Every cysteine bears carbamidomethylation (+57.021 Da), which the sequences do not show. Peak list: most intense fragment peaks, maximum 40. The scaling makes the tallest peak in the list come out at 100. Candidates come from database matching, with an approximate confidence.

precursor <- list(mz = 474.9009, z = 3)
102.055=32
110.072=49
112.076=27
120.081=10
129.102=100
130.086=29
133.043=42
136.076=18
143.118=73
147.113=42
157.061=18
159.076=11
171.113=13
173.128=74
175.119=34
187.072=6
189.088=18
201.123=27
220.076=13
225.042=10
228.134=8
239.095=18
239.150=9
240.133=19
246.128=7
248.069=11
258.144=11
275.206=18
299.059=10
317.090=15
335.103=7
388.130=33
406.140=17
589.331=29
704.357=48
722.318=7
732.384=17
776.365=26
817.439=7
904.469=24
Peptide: CSSAISLDGEQKK
Conf.: confident
Modified residues: only the fixed ones; Molecular formula: C57H99N17O23S; Calculated mass: 1421.6820 Da; Bonds covered: 9 of 12; Precursor neutral mass: 1421.681 Da
Identified fragments: 147.113 = y1, 275.206 = y2, 589.331 = y5, 704.357 = y6, 817.439 = y7, 904.469 = y8, 248.069 = b2, 335.103 = b3, 406.140 = b4, 129.102 = y1-H2O, 130.086 = y1-NH3, 258.144 = y4-NH3++, 317.090 = b3-H2O, 388.130 = b4-H2O, 133.043 = a1, 220.076 = a2, 102.055 = imm(E)

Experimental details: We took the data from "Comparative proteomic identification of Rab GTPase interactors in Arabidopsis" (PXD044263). The biological material was derived from Arabidopsis thaliana. Protease: trypsin. The data come from Q Exactive.